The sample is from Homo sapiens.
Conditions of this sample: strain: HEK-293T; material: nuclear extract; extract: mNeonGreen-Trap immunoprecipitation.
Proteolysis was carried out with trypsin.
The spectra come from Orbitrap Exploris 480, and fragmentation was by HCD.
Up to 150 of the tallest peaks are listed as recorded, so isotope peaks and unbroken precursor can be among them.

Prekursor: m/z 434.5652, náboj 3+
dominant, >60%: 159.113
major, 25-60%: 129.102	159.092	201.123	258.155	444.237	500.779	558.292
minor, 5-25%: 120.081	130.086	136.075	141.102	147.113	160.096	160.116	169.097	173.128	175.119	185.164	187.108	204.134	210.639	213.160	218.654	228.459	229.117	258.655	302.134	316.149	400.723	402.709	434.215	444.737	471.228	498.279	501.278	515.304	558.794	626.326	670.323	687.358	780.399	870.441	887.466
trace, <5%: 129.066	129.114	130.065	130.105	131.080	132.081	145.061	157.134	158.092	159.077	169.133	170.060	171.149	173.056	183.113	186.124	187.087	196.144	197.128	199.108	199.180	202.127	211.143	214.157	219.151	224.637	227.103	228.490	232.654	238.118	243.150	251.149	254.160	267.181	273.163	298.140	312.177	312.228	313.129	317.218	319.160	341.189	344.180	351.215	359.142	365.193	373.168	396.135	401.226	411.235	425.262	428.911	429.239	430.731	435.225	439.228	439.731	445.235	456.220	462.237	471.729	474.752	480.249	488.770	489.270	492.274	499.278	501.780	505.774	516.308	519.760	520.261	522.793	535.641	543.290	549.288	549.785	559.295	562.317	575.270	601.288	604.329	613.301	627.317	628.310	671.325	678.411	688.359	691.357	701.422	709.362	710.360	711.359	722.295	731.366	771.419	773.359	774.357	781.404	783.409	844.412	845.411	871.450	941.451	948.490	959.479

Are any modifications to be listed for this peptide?
No, nothing to report.

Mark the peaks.
y1+ +R 175.119, y4+ +SPR 515.304, y4++ 258.155, y6+ +GD 687.358, y6++ 344.180, y7++ +L 400.723, y8+ +S 887.466, y8++ 444.237, y9++ +I 500.779, y10++ +D 558.292, b2+ +SV 187.108, b3+ +D 302.134, y1-NH3+ 158.092, y4-NH3+ 498.279, y5-NH3+ 613.301, y6-NH3+ 670.323, y7-NH3+ 783.409, y8-NH3+ 870.441, y10-H2O++ 549.288, y10-NH3++ 549.785, b2-H2O+ 169.097, a2+ 159.113, int GD-CO 145.061, int GD 173.056, int IS-CO 173.128, int IS-H2O 183.113, int IS 201.123, int DI 229.117, int PR 254.160, int DIS-H2O 298.140, int DIS 316.149, int DSPR 456.220, immonium R 129.114, a2+ isotope 160.116, int IS isotope 202.127, y4++ isotope 258.655, y7++ isotope 401.226, y8++ isotope 444.737, y8++ 2nd isotope 445.235, y4-NH3+ isotope 499.278, y9++ isotope 501.278, y9++ 2nd isotope 501.780, y4+ isotope 516.308, y10++ isotope 558.794, y10++ 2nd isotope 559.295, y6-NH3+ isotope 671.325, y6+ isotope 688.359, y8-NH3+ isotope 871.450

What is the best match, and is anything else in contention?
SVDISLGDSPRR, 99%